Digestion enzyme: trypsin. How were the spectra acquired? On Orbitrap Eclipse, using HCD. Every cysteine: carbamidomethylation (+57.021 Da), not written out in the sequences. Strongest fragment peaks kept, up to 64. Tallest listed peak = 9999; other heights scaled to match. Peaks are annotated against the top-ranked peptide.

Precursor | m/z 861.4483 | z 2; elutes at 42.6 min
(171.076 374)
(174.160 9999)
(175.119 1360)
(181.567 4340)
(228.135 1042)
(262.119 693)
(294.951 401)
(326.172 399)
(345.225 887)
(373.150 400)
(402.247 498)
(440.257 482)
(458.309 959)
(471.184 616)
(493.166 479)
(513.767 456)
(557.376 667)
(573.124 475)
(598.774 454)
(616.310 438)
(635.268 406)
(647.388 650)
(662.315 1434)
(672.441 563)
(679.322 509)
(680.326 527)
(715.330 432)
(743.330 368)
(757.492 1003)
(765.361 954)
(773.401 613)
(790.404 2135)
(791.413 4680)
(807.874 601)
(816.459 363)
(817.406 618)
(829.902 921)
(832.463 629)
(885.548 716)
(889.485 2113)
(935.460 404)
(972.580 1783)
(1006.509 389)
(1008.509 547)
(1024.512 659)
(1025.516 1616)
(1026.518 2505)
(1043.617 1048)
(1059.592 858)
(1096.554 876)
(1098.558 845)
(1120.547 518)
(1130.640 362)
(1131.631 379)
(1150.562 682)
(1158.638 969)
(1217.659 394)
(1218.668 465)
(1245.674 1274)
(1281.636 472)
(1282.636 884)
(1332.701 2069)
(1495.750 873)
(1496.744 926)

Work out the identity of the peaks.
| m/z | ion |
|---|---|
| 175.12 | y1 |
| 262.12 | b2 |
| 345.23 | y2 |
| 373.15 | b3-NH3 |
| 458.31 | y3 |
| 557.38 | y4 |
| 757.49 | y6 |
| 885.55 | y7 |
| 972.58 | y8 |
| 1043.62 | y9 |
| 1158.64 | y10 |
| 1245.67 | y11 |
| 1332.70 | y12 |

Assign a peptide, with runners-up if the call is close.
- FNQSSDASQSLVIK(ac)R | confident, 99%

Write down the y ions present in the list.
y1, y2, y3, y4, y6, y7, y8, y9, y10, y11 and y12.

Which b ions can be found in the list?
b2.

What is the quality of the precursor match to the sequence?
We calculate m/z 861.4445, so the error is +4.4 ppm.